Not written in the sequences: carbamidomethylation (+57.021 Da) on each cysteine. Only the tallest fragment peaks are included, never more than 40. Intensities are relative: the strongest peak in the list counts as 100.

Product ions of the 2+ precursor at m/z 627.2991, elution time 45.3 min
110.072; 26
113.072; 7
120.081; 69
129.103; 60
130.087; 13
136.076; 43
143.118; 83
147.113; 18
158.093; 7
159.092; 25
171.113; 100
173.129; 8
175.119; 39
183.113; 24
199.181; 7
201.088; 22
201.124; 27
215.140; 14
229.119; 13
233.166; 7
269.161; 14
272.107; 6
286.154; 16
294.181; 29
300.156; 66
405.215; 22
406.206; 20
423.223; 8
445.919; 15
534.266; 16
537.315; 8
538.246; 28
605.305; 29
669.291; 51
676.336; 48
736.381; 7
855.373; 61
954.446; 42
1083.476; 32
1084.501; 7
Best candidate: VAEVWMDEFK, 99%
Modifications: none | Chemical formula: C58H84N12O17S | Mass error: +3.1 ppm | Bond coverage: 8 of 9 | Protein: Polypeptide N-acetylgalactosaminyltransferase 18 (GALNT18, Q6P9A2) | Species: Homo sapiens | Precursor neutral mass: 1252.584 Da | Order not shown by the fragments: V1-A2
Fragment annotation:
mz,ion
120.081,imm F
129.103,y1-H2O
130.087,y1-NH3
143.118,a2
147.113,y1
159.092,imm W
171.113,b2
201.088,int(AE)
201.124,int(EV-CO)
229.119,int(EV)
286.154,int(VW)
294.181,y2
300.156,b3
405.215,y3-H2O
423.223,y3
538.246,y4
669.291,y5
855.373,y6
954.446,y7
1083.476,y8

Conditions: Species: Homo sapiens. The proteins were cleaved with trypsin. Fragmentation mode: HCD.